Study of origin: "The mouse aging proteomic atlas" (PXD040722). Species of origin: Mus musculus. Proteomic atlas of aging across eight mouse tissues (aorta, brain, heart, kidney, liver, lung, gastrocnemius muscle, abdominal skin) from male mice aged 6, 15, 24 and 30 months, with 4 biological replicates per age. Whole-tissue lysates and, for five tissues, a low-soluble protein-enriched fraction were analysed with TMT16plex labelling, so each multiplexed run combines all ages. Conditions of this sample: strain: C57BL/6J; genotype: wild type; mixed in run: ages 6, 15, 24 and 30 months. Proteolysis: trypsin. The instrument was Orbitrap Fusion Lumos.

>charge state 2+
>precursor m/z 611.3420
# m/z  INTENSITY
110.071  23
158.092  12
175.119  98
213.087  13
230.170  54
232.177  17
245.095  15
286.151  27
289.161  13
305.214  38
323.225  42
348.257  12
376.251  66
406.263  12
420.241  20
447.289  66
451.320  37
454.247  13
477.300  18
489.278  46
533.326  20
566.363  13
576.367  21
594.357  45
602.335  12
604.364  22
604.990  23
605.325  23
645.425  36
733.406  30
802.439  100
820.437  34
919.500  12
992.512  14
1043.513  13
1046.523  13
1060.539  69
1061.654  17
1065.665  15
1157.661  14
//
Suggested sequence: [TMTpro]-DLAESVQR
Match confidence: 0.99
Other candidates: none found
Modifications: a TMTpro tag on the N-terminus
Formula: C45[13C]7H89N13[15N]2O18
Source protein: Threonine--tRNA ligase, mitochondrial (Tars2, Q3UQ84)
Residues: 700-707
Neutral mass: 1220.669 Da
Residues the ladder does not order: none
Peaks accounted for: y1-NH3 = 158.092; y1 = 175.119; y2-NH3 = 286.151; cleaved tag = 305.214; b1 = 420.241; y4 = 489.278; b2 = 533.326; a3 = 576.367; precursor-H2O++ = 602.335; b3 = 604.364; b4 = 733.406; y7 = 802.439; b5 = 820.437; b6 = 919.500